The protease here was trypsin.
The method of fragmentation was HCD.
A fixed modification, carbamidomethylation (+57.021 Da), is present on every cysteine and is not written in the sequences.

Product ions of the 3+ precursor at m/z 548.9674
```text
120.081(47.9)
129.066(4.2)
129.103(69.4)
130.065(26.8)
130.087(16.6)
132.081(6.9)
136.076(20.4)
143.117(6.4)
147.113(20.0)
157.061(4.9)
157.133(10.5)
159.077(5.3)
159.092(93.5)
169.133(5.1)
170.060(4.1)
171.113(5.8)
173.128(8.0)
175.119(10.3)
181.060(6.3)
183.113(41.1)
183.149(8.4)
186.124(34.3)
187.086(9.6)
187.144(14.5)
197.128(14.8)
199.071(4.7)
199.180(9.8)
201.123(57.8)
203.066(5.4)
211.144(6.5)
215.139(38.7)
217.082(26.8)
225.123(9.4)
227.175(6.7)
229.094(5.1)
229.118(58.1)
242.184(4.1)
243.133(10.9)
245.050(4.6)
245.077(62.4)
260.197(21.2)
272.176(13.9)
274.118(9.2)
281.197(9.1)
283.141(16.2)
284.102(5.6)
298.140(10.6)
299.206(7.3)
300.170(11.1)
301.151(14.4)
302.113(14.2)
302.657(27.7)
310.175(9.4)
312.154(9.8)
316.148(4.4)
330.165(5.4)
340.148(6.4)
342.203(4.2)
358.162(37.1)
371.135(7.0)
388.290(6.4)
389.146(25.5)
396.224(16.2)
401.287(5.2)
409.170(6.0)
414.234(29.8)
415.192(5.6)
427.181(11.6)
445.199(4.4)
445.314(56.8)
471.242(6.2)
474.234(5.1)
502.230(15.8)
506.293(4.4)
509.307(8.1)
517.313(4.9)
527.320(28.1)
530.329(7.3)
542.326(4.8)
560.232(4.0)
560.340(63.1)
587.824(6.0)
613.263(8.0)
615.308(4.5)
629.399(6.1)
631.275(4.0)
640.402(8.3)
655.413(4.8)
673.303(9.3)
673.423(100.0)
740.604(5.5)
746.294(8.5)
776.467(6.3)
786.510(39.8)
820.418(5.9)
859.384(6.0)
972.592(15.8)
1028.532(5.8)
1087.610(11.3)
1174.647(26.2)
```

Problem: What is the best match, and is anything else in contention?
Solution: LDELSDWIIDGKLK - 0.99

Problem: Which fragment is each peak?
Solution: 129.10 y1-H2O | 130.09 y1-NH3 | 147.11 y1 | 159.09 immonium W | 186.12 int GK | 199.18 int II-CO | 201.12 a2 | 203.07 int SD | 215.14 int EL-CO | 217.08 int DE-CO | 225.12 int EL-H2O | 227.18 int II | 229.12 b2 | 242.18 y2-H2O | 243.13 int EL | 245.08 int DE | 260.20 y2 | 272.18 int WI-CO | 274.12 int DW-CO | 298.14 int LSD-H2O | 299.21 int GKL | 300.17 int WI | 301.15 int DGK | 302.11 int DW | 316.15 int LSD | 330.17 a3 | 340.15 b3-H2O | 342.20 int IID | 358.16 b3 | 371.14 int SDW-H2O | 388.29 y3 | 389.15 int SDW | 414.23 int IDGK | 445.31 y4 | 471.24 b4 | 502.23 int LSDW | 542.33 y5-H2O | 560.34 y5 | 587.82 y10++ | 655.41 y6-H2O | 673.30 b6 | 673.42 y6 | 786.51 y7 | 859.38 b7 | 972.59 y8 | 1087.61 y9 | 1174.65 y10

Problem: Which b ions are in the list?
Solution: b2, b3, b4, b6 and b7.